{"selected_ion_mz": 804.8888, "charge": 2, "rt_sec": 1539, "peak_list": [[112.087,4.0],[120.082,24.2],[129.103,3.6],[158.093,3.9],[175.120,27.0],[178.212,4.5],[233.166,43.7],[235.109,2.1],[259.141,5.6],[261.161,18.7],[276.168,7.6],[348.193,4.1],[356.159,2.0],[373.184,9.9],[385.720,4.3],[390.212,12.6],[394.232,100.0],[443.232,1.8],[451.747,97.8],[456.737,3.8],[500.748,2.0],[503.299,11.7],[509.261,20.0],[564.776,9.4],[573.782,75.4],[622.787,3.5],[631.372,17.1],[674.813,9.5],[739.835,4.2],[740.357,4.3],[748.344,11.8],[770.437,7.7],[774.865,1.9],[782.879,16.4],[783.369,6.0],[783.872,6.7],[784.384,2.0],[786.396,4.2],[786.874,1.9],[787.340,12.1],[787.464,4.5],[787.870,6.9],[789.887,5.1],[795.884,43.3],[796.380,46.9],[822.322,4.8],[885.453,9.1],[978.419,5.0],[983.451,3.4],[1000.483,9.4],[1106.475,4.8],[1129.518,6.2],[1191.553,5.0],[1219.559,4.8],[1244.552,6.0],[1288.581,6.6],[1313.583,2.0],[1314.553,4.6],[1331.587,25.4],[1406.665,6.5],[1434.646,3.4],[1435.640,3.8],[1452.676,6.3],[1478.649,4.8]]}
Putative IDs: {"LFSDEDDRQINTR": "99%"}
Modifications: none | Chemical formula: C66H105N21O26 | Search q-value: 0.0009 | Neutral mass: 1607.763 Da
Peak identities: y1 (175.120); y2 (276.168); y3 (390.212); y4 (503.299); y6 (787.464); y6²⁺ (394.232); y7²⁺ (451.747); y8²⁺ (509.261); y9²⁺ (573.782); y11²⁺ (674.813); y12²⁺ (748.344); b2 (261.161); b3 (348.193); b7 (822.322); b8 (978.419); b9 (1106.475); b10 (1219.559); b12 (1434.646); y1-NH3 (158.093); y2-NH3 (259.141); y3-NH3 (373.184); y6-NH3 (770.437); y6-NH3²⁺ (385.720); y7-NH3 (885.453); y7-NH3²⁺ (443.232); y8-NH3 (1000.483); y8-NH3²⁺ (500.748); y9-NH3 (1129.518); y9-H2O²⁺ (564.776); y10-NH3 (1244.552); y10-NH3²⁺ (622.787); y11-NH3 (1331.587); y12-NH3 (1478.649); y12-NH3²⁺ (739.835); a2 (233.166); a12 (1406.665); precursor-H2O²⁺ (795.884); precursor-NH3²⁺ (796.380); int(FS) (235.109); imm. R-NH3 (112.087); imm. F (120.082); b12 M+1 (1435.640)

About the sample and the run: Conditions of this sample: run type: standard; material: synthetic tryptic peptide pool. The measurements used Orbitrap Fusion ETD as the mass spectrometer and HCD for fragmentation. Material: synthetic peptides.